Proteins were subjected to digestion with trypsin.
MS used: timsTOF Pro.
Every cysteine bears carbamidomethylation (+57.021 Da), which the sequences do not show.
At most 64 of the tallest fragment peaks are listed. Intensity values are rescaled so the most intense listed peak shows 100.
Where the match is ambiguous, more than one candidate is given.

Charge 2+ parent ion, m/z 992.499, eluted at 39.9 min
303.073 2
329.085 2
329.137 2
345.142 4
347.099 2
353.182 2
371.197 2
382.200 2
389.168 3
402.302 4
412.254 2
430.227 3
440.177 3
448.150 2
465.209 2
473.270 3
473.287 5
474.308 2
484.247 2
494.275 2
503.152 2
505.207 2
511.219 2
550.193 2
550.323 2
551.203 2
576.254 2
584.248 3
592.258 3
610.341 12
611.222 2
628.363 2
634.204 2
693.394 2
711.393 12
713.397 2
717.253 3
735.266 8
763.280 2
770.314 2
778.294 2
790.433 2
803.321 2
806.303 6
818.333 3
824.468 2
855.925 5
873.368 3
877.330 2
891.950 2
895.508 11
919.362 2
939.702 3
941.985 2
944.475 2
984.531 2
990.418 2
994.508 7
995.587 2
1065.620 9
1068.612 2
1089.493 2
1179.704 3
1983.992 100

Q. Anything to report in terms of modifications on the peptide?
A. None to report.

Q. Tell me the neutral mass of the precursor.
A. Taking the proton mass 1.00728 off the m/z and then multiplying by 2 gives 1982.983 Da.

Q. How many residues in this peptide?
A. It has 19 residues.

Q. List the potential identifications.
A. TTADCADALAVAITHANLR 99%

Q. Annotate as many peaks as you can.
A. parent (1983.992), y6 (711.393), y5 (610.341), y8 (895.508), y10 (1065.620), b7 (735.266), b8 (806.303), y16²⁺ (855.925), y4 (473.287), b4 (389.168), b7-H2O (717.253), y18²⁺ (941.985), int(TADC) (448.150), y7 (824.468), b10 (990.418), b11 (1089.493), int(ADAL) (371.197)

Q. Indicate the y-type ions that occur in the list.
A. y4, y5, y6, y7, y8, y10, y16 and y18.

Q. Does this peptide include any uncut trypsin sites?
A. No, none.